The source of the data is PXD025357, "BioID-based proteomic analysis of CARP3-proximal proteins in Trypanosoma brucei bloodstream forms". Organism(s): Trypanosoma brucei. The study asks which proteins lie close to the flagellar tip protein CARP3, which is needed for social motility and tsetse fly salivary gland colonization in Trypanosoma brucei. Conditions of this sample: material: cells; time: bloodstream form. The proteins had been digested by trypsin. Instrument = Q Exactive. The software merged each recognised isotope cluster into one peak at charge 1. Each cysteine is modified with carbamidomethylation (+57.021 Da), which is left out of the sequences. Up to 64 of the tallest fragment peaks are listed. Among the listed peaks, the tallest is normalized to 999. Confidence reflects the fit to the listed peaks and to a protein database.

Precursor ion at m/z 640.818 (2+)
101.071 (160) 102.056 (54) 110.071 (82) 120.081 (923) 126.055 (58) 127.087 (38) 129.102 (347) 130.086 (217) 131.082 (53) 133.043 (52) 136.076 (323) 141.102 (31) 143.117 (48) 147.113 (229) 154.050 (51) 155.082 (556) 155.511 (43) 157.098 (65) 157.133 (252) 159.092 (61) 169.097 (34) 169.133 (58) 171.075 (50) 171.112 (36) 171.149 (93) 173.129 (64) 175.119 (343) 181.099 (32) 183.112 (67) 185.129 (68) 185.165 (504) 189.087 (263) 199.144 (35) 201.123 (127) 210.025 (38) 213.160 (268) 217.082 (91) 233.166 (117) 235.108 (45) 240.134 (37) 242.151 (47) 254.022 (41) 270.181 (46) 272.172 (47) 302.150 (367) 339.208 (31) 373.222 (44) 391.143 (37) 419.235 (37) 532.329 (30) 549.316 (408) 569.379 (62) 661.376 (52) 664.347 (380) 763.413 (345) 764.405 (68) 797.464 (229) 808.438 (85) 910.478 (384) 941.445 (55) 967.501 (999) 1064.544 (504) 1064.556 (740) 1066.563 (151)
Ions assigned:
102.056	imm(E)
120.081	imm(F)
127.087	int PG-CO
155.082	int PG
175.119	y1
189.087	a2
217.082	b2
302.150	int PGF
549.316	y4
664.347	y5
763.413	y6
910.478	y7
967.501	y8
1064.556	y9
Possible peptides:
1. SEPGFVDFNIR - 99%
Mods: none | Calculated monoisotopic mass: 1279.6197 Da | Bonds covered: 7 of 10